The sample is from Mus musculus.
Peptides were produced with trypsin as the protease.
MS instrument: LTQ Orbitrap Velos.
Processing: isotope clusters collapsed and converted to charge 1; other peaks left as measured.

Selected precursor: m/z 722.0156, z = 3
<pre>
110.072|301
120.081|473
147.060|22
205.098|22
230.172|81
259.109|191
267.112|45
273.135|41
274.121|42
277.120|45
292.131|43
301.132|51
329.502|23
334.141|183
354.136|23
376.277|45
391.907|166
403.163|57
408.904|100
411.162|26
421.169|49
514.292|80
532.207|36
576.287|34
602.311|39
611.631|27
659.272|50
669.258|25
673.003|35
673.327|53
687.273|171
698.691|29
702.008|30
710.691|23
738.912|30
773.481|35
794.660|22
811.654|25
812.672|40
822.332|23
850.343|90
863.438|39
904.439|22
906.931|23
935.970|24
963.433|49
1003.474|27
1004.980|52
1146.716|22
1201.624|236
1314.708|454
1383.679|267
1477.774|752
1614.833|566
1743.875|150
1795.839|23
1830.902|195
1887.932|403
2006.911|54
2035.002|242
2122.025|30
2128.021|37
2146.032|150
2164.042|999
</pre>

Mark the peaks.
{"2164.042": "precursor", "1477.774": "y10", "1614.833": "y11", "120.081": "Imm-F", "1314.708": "y9", "1887.932": "y14", "110.072": "Imm-H", "2035.002": "y15", "1201.624": "y8", "1830.902": "y13", "259.109": "b2-H2O", "334.141": "b3", "687.273": "b6", "1743.875": "y12", "850.343": "b7", "230.172": "tag ion", "514.292": "y7 2+", "403.163": "b4-H2O", "301.132": "internal HY", "963.433": "b8", "421.169": "b4", "267.112": "internal EH", "277.120": "b2", "376.277": "y1", "292.131": "internal FGS", "274.121": "internal FGS-H2O", "273.135": "internal HY-CO", "863.438": "y12-H2O 2+", "532.207": "b5-H2O", "411.162": "internal GSEH", "205.098": "internal FG"}

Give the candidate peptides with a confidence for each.
(ac)-SFGSEHYLC(pam)SASSYRK(tmt) (0.99)

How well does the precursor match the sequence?
theoretical_mz=722.0159; error=-0.4 ppm.

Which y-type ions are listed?
y1, y7, y8, y9, y10, y11, y12, y13, y14 and y15.

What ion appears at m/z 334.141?
The peak at m/z 334.141 is b3: the first 3 residues (SFG), charge 1+.

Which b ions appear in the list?
b2, b3, b4, b6, b7 and b8.